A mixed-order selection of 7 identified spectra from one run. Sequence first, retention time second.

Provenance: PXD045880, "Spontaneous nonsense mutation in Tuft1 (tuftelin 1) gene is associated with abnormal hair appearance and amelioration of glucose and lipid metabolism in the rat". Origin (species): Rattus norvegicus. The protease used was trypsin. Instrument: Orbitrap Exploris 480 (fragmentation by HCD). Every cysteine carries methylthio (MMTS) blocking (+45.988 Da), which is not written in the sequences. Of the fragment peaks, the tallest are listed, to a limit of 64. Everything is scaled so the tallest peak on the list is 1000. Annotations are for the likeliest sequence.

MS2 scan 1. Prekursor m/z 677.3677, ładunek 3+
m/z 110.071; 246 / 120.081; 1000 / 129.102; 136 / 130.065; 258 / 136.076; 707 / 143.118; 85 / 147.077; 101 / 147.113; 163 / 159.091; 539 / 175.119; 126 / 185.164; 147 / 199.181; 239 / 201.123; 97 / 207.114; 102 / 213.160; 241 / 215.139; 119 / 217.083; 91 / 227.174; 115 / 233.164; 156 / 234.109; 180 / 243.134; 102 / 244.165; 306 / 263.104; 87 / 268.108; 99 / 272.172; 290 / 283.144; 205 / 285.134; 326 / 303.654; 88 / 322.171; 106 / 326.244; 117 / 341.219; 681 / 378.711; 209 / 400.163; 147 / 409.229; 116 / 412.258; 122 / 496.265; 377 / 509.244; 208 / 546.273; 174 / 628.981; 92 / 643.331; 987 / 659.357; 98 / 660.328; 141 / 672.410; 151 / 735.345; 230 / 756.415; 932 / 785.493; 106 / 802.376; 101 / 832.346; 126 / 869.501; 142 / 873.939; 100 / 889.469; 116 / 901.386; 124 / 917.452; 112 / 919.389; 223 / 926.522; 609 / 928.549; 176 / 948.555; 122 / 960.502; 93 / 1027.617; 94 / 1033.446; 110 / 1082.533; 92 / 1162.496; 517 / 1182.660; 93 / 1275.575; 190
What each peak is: imm. F 120.081 | imm. Y 136.076 | y3 341.219 | y2 244.165 | imm. H 110.071 | b7 735.345 | b5 509.244 | y1 147.113 | y6 672.410 | y1-H2O 129.102 | y8 948.555 | y4 412.258 | b9-H2O 917.452 | y7 785.493 | y10 1182.660 | b10 1082.533 | b6²⁺ 303.654
Ranked matches:
#1 SHLGNPELSFYLFIAPPK (98%)
Eluted at 106.0 min

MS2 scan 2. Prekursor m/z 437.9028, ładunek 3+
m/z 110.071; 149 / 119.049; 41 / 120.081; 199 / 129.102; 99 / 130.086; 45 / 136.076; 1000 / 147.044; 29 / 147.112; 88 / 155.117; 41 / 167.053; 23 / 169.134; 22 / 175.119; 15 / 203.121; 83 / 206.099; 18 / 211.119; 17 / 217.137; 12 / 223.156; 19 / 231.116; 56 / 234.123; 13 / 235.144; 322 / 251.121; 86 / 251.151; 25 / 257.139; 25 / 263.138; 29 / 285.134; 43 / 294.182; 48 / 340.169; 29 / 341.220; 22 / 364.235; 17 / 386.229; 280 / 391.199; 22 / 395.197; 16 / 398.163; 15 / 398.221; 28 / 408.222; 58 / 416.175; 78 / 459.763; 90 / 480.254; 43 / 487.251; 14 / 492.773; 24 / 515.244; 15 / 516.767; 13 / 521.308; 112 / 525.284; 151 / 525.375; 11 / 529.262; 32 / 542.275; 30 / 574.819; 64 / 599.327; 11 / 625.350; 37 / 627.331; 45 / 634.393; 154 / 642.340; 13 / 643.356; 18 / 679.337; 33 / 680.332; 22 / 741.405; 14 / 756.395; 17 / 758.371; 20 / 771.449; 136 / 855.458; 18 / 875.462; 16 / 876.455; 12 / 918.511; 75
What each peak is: imm. Y 136.076 | a2 235.144 | y6²⁺ 386.229 | imm. F 120.081 | y5 634.393 | y8²⁺ 525.284 | imm. H 110.071 | y6 771.449 | y4 521.308 | y1-H2O 129.102 | y7²⁺ 459.763 | y1 147.112 | VM-CO internal 203.121 | MFH internal 416.175 | y7 918.511 | y9²⁺ 574.819 | y3 408.222 | VM internal 231.116 | y2 294.182 | y1-NH3 130.086 | FH internal 285.134 | MFHL internal 529.262 | b2 263.138 | FHL internal 398.221 | FH-CO internal 257.139 | HL internal 251.151 | LIN internal 341.220 | y3-NH3 391.199 | HL-CO internal 223.156 | HLI internal 364.235 | VMFH internal 515.244 | y8-NH3²⁺ 516.767
Ranked matches:
#1 YVMFHLINFK (99%)
Eluted at 86.3 min

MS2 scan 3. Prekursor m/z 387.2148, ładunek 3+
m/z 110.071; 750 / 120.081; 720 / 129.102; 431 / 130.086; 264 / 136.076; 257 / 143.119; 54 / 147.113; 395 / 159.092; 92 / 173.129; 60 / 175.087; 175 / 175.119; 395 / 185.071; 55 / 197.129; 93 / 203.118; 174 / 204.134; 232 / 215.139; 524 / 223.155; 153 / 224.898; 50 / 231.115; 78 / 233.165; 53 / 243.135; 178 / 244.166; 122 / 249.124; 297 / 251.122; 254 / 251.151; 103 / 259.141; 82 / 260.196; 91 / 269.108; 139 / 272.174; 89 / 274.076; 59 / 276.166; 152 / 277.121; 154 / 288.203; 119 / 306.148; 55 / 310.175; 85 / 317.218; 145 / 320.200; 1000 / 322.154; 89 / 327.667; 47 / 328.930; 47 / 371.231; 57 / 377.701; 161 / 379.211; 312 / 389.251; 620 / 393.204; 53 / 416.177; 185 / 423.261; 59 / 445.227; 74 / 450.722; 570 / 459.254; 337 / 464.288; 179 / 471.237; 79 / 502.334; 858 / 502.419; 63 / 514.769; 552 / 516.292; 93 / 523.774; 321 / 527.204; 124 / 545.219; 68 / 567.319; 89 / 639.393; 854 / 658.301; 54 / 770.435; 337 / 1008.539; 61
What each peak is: y5²⁺ 320.200 | y4 502.334 | y5 639.393 | imm. H 110.071 | imm. F 120.081 | y3 389.251 | y8-H2O²⁺ 514.769 | a2 215.139 | y1 175.119 | y7²⁺ 459.254 | y6 770.435 | y8²⁺ 523.774 | EF-CO internal 249.124 | FMH internal 416.177 | b2 243.135 | EF internal 277.121 | HI-CO internal 223.155 | y2 276.166 | MH internal 269.108 | HI internal 251.151 | y2-NH3 259.141 | EFMH internal 545.219 | b5 658.301
Ranked matches:
#1 LEFMHILTR (99%)
Eluted at 74.8 min

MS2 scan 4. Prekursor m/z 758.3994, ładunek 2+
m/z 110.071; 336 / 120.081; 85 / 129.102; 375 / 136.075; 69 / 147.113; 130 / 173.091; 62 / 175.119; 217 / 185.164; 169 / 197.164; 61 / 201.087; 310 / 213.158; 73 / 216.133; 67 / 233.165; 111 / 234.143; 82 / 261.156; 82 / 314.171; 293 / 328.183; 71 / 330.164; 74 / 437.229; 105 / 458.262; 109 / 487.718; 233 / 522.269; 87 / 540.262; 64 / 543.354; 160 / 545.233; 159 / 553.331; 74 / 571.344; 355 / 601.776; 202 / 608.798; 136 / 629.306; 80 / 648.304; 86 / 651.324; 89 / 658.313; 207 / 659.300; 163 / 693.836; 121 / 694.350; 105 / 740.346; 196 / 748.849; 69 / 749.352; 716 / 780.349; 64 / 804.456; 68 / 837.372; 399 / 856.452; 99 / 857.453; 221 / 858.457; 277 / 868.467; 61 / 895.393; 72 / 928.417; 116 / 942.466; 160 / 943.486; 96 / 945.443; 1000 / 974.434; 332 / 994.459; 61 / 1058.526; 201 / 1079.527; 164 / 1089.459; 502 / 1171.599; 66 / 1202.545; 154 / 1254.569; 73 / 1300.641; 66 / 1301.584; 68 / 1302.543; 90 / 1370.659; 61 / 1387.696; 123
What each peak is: y8 945.443 | y1-H2O 129.102 | b5 571.344 | y9 1058.526 | y1 147.113 | y12 1387.696 | y8-NH3 928.417 | b4 458.262 | y12²⁺ 694.350 | y5 648.304 | y2 261.156 | SEL internal 330.164 | b5-H2O 553.331 | b2 216.133 | y11 1300.641 | y10 1171.599 | y12-NH3 1370.659 | b8 868.467
Ranked matches:
#1 KSELLPAEWNSNK (99%)
Eluted at 50.3 min

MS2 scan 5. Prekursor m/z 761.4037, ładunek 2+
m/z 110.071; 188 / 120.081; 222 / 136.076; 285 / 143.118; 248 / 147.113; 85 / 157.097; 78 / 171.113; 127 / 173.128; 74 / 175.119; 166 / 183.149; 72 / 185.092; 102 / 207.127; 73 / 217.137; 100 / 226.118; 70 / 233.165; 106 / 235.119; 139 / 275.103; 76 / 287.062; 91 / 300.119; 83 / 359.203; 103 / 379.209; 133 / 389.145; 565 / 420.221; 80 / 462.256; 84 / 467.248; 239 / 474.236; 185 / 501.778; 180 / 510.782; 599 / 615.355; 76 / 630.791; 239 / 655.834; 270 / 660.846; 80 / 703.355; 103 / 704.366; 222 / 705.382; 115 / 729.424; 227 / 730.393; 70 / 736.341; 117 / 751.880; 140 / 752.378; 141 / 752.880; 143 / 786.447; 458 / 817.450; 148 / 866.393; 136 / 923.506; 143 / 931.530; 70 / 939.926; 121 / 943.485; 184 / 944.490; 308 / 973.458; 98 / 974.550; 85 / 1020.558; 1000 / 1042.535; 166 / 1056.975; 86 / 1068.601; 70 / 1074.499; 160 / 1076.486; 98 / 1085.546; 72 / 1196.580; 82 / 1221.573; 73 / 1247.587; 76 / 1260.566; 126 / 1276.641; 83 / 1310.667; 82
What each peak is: y10 1020.558 | y10²⁺ 510.782 | b3 389.145 | y8 786.447 | imm. Y 136.076 | y7 729.424 | imm. H 110.071 | y10-H2O²⁺ 501.778 | y1 175.119 | prec-NH3²⁺ 752.880 | y9 923.506 | PH internal 235.119 | b6 736.341 | y9²⁺ 462.256 | y4 420.221 | VG internal 157.097 | b2 275.103 | b10-NH3 1085.546
Ranked matches:
#1 (pyro)-QYNIPHGPIVGSTR (90%)
Eluted at 68.7 min

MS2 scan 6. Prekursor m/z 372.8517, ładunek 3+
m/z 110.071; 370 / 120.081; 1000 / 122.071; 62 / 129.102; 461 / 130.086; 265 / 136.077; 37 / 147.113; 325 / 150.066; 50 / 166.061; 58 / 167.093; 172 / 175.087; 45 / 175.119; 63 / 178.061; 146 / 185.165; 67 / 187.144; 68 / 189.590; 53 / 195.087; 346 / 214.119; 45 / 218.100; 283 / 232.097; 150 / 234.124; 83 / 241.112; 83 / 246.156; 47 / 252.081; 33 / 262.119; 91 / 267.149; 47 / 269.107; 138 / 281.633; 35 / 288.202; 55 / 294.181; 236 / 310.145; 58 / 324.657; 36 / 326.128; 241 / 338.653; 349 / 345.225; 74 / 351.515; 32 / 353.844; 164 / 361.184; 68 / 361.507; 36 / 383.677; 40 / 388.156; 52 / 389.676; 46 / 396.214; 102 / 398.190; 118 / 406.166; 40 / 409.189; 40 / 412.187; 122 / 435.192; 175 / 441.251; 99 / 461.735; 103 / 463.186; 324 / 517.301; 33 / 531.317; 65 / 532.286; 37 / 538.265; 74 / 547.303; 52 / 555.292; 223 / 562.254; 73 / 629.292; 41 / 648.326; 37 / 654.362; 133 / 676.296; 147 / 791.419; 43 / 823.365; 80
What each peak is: imm. F 120.081 | y1-H2O 129.102 | imm. H 110.071 | b6²⁺ 338.653 | b2 195.087 | y1 147.113 | b4 463.186 | y1-NH3 130.086 | b3 326.128 | y2 294.181 | y4 555.292 | a4 435.192 | a2 167.093 | y8³⁺ 353.844 | b4²⁺ 232.097 | b6 676.296 | HM internal 269.107 | y5 654.362 | b7²⁺ 412.187 | y7²⁺ 461.735 | y6²⁺ 396.214 | y3 441.251 | NF internal 262.119 | HM-CO internal 241.112 | NF-CO internal 234.124 | b7 823.365 | y4-NH3 538.265 | b5 562.254 | VNF internal 361.184 | VN internal 214.119 | y6 791.419 | NFF internal 409.189 | HMH internal 406.166 | b5²⁺ 281.633
Ranked matches:
#1 GHMHVNFFK (99%)
Eluted at 33.6 min

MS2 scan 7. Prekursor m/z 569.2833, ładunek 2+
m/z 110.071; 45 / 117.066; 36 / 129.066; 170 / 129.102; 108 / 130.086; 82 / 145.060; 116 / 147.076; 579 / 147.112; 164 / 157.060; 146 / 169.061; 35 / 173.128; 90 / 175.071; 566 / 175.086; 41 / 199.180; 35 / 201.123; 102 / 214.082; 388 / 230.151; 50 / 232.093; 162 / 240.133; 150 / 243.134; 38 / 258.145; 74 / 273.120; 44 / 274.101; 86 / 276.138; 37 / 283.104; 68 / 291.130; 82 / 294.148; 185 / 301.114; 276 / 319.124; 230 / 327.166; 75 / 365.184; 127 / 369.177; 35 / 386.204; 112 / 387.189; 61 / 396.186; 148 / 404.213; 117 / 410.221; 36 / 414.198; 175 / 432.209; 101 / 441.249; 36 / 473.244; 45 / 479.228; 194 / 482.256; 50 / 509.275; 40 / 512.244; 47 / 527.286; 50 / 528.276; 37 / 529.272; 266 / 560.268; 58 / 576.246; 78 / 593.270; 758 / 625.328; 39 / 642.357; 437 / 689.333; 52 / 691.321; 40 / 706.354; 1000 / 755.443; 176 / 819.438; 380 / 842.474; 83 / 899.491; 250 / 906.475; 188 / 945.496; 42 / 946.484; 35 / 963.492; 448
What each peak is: y6 706.354 | y5 593.270 | a2 147.076 | b2 175.071 | y9 963.492 | y6-CH4SO 642.357 | b3-H2O 214.082 | y7 819.438 | b4-H2O 301.114 | y5-CH4SO 529.272 | y9-CH4SO 899.491 | b4 319.124 | y4 479.228 | y8 906.475 | y2 294.148 | y7-CH4SO 755.443 | b5-H2O 414.198 | y1 147.112 | b3 232.093 | GSL-H2O internal 240.133 | b2-H2O 157.060 | y3 365.184 | a5 404.213 | SG internal 145.060 | y1-H2O 129.102 | SL internal 201.123 | b5 432.209 | SL-CO internal 173.128 | y8-CH4SO 842.474 | y1-NH3 130.086 | a4 291.130 | y5-NH3 576.246 | GSL internal 258.145 | y6-NH3 689.333 | b6-H2O 527.286 | y2-CH4SO 230.151 | y9-H2O²⁺ 473.244 | y2-H2O 276.138 | SG-CO internal 117.066 | y7²⁺ 410.221
Ranked matches:
#1 SSGSLLNNAM(ox)K (99%)
Eluted at 29.9 min